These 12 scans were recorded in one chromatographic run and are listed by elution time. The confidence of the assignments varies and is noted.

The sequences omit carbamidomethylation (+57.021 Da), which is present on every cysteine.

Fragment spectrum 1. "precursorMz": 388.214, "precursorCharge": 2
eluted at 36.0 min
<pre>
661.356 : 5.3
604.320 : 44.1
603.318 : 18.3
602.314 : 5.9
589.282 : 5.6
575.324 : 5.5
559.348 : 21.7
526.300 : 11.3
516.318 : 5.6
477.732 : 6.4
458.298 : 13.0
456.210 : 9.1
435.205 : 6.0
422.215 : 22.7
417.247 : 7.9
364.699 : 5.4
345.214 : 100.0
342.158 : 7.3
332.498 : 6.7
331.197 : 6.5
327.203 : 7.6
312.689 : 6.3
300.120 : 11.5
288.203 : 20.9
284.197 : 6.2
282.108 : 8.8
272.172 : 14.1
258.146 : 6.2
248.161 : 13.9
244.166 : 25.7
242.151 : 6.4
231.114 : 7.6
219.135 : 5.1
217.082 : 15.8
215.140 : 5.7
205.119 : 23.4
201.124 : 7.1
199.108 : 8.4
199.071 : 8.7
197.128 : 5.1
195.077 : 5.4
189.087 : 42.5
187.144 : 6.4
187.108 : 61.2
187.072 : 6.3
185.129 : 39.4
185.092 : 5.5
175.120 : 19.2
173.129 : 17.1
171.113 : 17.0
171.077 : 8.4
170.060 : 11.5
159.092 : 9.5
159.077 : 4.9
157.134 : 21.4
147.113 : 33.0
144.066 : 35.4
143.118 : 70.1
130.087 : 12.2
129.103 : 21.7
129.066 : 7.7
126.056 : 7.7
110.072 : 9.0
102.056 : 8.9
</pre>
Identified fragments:
ion	m/z
y1-H2O	129.103
y1-NH3	130.087
y1	147.113
a2	189.087
b2-H2O	199.071
b2	217.082
y2	244.166
b3-H2O	300.120
y3-H2O	327.203
y3	345.214
y4	458.298
y5	559.348
Sequences that fit:
1. TDTLTPK | tentative, 45%
2. TDTITPK | tentative, 45%
Mass alone cannot separate the I and L versions.

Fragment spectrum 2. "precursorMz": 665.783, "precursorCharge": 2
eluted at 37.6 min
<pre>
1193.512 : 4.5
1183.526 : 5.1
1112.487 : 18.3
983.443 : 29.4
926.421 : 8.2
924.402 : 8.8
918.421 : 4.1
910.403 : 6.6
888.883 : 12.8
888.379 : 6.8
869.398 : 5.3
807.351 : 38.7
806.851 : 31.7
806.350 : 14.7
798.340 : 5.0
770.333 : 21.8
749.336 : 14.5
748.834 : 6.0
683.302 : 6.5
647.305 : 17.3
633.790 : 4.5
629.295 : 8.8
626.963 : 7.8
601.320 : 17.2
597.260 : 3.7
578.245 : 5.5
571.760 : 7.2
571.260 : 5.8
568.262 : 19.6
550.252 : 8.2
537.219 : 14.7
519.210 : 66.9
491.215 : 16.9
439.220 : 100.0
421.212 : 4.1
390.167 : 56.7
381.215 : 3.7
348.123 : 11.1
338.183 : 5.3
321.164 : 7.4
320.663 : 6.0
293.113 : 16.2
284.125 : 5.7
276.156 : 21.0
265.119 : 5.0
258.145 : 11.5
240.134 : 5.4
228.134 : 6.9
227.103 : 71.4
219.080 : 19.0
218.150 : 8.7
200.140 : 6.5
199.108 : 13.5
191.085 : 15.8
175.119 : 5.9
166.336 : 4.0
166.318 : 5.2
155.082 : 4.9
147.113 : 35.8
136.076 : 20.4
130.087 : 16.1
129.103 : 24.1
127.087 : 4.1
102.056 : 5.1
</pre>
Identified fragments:
ion	m/z
immonium E	102.056
immonium Y	136.076
b2-CH4SO	155.082
y1	175.119
a2	191.085
b2	219.080
b3-CH4SO	284.125
y2	338.183
b3	348.123
y5	683.302
y6	770.333
y7	869.398
y8	926.421
y9	983.443
y10	1112.487
y11	1183.526
Sequences that fit:
1. M(+15.99)AEGGVSSEEYR | firm, 98%

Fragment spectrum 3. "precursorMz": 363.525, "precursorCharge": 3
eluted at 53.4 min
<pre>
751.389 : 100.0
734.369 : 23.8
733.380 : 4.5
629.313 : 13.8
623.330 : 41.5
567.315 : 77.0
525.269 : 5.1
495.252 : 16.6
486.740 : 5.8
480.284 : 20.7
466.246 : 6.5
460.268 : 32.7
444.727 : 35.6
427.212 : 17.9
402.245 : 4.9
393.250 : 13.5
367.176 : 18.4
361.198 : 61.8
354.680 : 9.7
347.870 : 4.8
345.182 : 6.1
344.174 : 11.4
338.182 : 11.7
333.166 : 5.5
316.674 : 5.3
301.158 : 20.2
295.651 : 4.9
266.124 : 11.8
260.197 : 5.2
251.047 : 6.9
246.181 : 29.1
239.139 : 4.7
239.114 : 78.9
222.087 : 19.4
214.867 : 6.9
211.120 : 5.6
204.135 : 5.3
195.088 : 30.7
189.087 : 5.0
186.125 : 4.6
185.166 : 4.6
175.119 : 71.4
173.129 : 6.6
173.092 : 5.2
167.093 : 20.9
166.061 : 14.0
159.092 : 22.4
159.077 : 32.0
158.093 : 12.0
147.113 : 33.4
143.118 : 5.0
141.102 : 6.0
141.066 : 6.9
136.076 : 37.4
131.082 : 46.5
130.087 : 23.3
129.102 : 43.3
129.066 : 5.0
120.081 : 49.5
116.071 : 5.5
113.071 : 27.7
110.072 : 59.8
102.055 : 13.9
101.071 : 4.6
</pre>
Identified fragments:
ion	m/z
immonium Q	101.071
immonium H	110.072
immonium Y	136.076
y1-NH3	158.093
immonium W	159.092
a2	173.129
y1	175.119
int(TH-CO)	211.120
int(TH)	239.114
int(HQ)	266.124
b3	338.182
y2-NH3	344.174
y2	361.198
int(THQ)	367.176
y6 2+	444.727
y3	460.268
b4	466.246
y7-NH3 2+	486.740
y7 2+	495.252
y4	623.330
b5	629.313
y5-NH3	734.369
y5	751.389
Sequences that fit:
1. VTHQYVWR | firm, 99%

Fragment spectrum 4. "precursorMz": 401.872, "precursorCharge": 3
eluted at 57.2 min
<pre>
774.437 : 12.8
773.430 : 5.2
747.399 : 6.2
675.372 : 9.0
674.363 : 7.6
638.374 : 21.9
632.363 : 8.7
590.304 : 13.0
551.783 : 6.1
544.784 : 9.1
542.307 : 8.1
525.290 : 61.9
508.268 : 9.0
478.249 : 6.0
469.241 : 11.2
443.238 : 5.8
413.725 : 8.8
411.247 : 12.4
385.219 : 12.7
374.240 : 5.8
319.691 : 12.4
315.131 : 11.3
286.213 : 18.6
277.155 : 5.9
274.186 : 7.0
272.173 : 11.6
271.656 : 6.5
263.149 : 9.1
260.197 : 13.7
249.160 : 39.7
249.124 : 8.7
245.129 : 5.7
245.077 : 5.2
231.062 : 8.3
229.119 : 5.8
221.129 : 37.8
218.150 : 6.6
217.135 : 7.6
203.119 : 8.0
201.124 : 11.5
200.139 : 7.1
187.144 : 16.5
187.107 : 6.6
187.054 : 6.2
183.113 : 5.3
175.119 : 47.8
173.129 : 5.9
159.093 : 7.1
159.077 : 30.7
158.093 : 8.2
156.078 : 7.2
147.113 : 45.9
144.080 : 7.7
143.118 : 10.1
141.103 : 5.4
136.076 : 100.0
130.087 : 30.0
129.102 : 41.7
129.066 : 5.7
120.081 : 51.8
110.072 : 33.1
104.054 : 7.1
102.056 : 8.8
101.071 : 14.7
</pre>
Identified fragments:
ion	m/z
immonium E	102.056
immonium H	110.072
immonium F	120.081
y1-H2O	129.102
y1-NH3	130.087
y1	147.113
a2	221.129
b2	249.124
y2	260.197
y7 2+	385.219
y8 2+	413.725
y9-H2O 2+	469.241
y9 2+	478.249
y10 2+	551.783
y6	632.363
Sequences that fit:
1. TFEGHDASVLK | firm, 98%

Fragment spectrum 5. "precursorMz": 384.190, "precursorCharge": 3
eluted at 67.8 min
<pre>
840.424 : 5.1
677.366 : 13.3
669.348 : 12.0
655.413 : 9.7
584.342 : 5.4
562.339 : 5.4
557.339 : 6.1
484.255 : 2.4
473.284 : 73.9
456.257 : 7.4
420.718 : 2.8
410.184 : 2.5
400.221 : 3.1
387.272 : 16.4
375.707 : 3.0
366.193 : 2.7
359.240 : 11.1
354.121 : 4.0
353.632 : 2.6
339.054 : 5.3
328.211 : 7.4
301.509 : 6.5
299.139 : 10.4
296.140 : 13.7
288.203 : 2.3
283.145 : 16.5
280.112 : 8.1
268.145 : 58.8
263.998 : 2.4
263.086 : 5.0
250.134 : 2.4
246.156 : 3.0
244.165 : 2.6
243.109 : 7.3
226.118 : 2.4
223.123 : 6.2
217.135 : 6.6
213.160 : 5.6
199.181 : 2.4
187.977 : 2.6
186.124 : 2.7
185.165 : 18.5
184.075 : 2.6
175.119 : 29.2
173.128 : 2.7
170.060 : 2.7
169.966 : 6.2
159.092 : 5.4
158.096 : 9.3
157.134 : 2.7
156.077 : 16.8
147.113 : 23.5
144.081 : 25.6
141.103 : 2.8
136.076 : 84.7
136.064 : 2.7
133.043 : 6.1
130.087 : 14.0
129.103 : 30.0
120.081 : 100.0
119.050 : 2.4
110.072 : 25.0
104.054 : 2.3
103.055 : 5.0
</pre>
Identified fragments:
ion	m/z
immonium M	104.054
immonium F	120.081
y1-H2O	129.103
y1-NH3	130.087
immonium Y	136.076
y1	147.113
a2	283.145
int(DGKV)	400.221
y7 2+	420.718
y5	562.339
y6	677.366
y7	840.424
Sequences that fit:
1. FYYDGKVMK | tentative, 55%

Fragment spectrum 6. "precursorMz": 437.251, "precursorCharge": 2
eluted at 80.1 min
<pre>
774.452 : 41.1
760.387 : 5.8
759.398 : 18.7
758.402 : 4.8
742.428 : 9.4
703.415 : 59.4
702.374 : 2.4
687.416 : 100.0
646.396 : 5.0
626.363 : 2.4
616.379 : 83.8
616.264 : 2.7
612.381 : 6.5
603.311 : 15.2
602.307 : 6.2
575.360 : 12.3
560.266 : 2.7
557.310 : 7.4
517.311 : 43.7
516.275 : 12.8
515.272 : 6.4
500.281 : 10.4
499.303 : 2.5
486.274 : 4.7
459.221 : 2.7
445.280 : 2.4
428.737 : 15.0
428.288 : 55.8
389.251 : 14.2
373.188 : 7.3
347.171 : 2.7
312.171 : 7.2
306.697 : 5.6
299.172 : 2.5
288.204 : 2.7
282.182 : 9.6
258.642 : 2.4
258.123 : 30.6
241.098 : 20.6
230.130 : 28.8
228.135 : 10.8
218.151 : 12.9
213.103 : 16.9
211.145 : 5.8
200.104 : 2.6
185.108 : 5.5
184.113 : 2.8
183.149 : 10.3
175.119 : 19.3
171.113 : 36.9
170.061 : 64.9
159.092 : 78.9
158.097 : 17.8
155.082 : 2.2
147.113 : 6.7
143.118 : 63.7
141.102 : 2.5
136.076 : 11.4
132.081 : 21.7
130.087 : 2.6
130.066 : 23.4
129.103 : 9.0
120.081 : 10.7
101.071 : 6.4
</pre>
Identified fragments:
ion	m/z
immonium Q	101.071
immonium W	159.092
y1	175.119
a2	230.130
b2	258.123
y2	288.204
int(AVQ)	299.172
y3	389.251
parent-NH3 2+	428.737
y4-H2O	499.303
y4-NH3	500.281
y4	517.311
y5	616.379
y6	687.416
Sequences that fit:
1. WAVQTIR | firm, 98%

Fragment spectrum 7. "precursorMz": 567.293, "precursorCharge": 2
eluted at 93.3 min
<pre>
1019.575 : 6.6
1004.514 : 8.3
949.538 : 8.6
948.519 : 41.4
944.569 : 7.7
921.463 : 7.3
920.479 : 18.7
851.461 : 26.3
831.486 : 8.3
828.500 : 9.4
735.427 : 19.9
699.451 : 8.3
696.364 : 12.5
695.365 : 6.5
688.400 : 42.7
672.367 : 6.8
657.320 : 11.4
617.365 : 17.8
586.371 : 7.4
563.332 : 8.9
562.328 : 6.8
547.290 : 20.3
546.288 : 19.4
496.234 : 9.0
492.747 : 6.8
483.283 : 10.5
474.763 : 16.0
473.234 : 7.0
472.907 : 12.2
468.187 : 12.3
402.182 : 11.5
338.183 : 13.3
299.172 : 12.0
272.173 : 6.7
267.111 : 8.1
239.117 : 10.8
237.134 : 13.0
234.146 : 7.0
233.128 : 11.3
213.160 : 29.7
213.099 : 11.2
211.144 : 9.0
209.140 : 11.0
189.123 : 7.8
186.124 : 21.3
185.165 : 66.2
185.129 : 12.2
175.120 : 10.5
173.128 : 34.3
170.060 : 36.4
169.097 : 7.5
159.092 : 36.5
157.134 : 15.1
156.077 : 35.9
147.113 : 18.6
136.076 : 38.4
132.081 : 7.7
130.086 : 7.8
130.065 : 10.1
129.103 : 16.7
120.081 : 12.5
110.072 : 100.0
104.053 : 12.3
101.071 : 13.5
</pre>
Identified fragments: nothing assigned
Sequences that fit: no peptide assigned

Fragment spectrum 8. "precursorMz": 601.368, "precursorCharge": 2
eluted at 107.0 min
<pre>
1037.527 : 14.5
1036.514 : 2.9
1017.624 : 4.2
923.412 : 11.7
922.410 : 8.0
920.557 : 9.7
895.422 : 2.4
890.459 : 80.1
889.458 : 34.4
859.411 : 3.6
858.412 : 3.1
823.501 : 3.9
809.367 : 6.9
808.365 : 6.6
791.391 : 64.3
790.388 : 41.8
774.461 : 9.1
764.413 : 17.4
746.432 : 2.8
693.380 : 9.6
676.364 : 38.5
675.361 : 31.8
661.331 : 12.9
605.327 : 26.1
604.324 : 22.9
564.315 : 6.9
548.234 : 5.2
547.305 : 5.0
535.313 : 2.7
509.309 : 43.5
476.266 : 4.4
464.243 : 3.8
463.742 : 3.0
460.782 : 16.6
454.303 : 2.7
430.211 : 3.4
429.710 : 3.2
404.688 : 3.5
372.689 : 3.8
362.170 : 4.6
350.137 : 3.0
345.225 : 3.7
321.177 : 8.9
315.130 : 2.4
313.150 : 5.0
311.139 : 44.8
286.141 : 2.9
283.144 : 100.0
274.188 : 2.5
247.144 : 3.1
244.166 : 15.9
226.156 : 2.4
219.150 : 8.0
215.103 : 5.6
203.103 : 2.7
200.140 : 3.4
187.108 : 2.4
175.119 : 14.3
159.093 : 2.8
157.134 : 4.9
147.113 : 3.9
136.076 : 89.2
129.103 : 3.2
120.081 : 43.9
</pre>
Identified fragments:
ion	m/z
y1-H2O	129.103
y1	147.113
a2	157.134
y2-H2O	226.156
y2	244.166
y9 2+	460.782
y10 2+	509.309
y8	823.501
y9	920.557
Sequences that fit:
1. AIPPPVKPASPK | tentative, 50%
2. AIPPSVKPAPPK | speculative, 10%
Different peptides fit this precursor.

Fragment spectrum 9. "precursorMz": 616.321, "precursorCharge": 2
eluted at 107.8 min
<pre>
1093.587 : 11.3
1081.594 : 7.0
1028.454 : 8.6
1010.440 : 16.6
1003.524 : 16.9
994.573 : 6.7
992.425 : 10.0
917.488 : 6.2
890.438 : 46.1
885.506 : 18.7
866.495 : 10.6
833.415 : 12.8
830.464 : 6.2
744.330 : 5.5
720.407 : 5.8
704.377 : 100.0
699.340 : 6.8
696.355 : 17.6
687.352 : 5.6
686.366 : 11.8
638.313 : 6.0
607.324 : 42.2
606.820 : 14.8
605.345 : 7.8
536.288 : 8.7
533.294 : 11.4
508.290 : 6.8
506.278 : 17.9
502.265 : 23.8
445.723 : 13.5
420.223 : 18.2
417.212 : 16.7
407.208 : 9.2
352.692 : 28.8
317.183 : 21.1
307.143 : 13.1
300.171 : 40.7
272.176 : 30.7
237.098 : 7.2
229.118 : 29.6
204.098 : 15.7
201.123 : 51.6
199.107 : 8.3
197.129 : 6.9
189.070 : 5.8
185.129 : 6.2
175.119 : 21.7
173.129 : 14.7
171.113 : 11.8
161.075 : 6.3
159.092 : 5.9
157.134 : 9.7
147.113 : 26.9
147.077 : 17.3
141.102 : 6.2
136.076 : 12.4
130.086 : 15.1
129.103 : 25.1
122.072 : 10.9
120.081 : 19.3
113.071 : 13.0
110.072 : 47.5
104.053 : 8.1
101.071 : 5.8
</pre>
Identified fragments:
ion	m/z
immonium H	110.072
y1-H2O	129.103
y1-NH3	130.086
immonium Y	136.076
y1	147.113
a2	201.123
b2	229.118
y7 2+	417.212
y8 2+	445.723
y9 2+	502.265
a5	508.290
y5	533.294
b5	536.288
y6	696.355
b6	699.340
y7	833.415
y8	890.438
y9	1003.524
Sequences that fit:
1. DLLGHYLSGEK | good, 85%
Likely co-fragmented peptide: GMLQAHDTSSLPTVTMR, charge 3, m/z 615.64; its peaks: y1 175.119, b2 189.070, y3 407.208, y4 506.278, y5 607.324, b6 638.313, y6 704.377, b10 1028.454

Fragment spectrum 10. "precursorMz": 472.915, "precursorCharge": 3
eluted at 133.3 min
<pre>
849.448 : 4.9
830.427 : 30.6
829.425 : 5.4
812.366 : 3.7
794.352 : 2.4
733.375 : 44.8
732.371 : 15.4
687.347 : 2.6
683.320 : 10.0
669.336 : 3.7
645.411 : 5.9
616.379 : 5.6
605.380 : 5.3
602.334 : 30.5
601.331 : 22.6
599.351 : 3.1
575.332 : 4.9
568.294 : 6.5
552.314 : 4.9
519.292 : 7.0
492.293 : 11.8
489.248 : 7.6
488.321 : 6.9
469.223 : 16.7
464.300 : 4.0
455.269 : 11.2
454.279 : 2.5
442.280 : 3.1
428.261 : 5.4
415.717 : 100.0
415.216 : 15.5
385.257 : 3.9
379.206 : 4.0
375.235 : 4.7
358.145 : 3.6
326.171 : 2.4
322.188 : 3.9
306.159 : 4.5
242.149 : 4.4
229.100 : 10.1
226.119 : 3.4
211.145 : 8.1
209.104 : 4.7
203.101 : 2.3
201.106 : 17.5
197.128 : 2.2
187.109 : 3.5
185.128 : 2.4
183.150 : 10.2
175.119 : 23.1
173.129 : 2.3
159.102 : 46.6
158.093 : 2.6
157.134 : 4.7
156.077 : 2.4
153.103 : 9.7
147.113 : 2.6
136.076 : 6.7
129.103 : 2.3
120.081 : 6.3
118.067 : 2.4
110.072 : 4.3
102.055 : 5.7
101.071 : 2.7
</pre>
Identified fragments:
ion	m/z
immonium E	102.055
immonium H	110.072
immonium Y	136.076
y1-NH3	158.093
y1	175.119
b2	209.104
y2	306.159
b3	322.188
b4	379.206
a5	464.300
y3	469.223
b5	492.293
y4	568.294
b6	605.380
y5	683.320
y6-H2O	794.352
y6	812.366
b8	849.448
Sequences that fit:
1. AHLGLLEDVYMR | firm, 99%

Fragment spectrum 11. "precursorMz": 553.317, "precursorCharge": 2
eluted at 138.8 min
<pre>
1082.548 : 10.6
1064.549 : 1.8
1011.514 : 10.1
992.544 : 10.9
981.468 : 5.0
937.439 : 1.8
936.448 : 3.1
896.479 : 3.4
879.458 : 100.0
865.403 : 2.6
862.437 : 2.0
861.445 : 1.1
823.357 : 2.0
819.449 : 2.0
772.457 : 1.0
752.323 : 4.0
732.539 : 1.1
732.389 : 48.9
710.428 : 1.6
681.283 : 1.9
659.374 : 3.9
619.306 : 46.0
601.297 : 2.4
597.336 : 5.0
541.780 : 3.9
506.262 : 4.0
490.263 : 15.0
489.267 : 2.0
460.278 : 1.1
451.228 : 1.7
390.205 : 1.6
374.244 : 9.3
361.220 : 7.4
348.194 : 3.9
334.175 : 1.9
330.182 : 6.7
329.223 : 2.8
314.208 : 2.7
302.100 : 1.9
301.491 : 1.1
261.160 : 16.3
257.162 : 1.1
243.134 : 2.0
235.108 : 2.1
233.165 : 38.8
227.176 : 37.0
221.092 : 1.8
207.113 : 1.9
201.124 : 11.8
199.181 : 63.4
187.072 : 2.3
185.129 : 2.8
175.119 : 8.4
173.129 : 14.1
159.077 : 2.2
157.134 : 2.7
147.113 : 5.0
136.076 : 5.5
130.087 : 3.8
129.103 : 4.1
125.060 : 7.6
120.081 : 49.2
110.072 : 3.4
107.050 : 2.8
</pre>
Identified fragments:
ion	m/z
immonium F	120.081
y1	175.119
a2	199.181
b2	227.176
int(LE)	243.134
y2-NH3	257.162
y3	361.220
b3	374.244
int(FLE)	390.205
y4	490.263
y5-H2O	601.297
y5	619.306
y6	732.389
y7-H2O	861.445
y7-NH3	862.437
y7	879.458
y8	992.544
Sequences that fit:
1. LLFLEESVR | firm, 98%
Likely co-fragmented peptide: IFSIIADGEIHEAIK, charge 3, m/z 552.64; its peaks: y1 147.113, b2 261.160, b3 348.194, y4 460.278, y5 597.336, y8 896.479, y9 1011.514, y10 1082.548

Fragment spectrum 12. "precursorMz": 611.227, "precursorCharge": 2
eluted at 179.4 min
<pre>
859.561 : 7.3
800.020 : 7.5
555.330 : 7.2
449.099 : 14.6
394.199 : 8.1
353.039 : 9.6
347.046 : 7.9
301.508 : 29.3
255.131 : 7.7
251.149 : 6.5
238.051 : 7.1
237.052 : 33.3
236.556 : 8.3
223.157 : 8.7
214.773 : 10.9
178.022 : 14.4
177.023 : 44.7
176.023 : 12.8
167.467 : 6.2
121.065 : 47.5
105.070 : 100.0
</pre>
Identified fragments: nothing assigned
Sequences that fit: unidentified

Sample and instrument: Experimental condition: organism: Gallus gallus; fraction: high-pH fraction 7. Proteolysis was carried out with trypsin. MS2 spectra: HCD, acquired on Q Exactive.